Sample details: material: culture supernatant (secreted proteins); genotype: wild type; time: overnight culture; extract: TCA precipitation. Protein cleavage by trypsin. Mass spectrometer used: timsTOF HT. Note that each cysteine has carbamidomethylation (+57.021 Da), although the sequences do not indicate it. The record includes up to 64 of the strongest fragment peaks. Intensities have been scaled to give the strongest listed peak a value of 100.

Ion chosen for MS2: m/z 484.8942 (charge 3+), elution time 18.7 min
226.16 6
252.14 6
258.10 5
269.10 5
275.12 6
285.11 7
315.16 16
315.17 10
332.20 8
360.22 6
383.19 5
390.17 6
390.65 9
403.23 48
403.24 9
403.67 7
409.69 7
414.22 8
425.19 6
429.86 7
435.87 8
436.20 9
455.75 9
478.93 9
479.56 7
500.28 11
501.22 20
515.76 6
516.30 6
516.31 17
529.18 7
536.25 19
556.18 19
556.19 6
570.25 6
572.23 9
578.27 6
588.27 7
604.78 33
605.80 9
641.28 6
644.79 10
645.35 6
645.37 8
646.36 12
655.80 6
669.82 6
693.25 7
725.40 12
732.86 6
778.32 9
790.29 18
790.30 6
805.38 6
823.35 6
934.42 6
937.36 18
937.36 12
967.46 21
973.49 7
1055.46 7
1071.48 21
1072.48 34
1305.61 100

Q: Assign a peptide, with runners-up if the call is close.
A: FPHHECEIAQGK - 0.99

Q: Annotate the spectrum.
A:
332.20 → y3
403.23 → y4
516.31 → y5
645.35 → y6
805.38 → y7
934.42 → y8
1071.48 → y9
536.25 → y9(2+)
604.78 → y10(2+)
1305.61 → y11
937.36 → b7
315.17 → y3-NH3
790.30 → b6-H2O
644.79 → b11-H2O(2+)
556.18 → internal HECE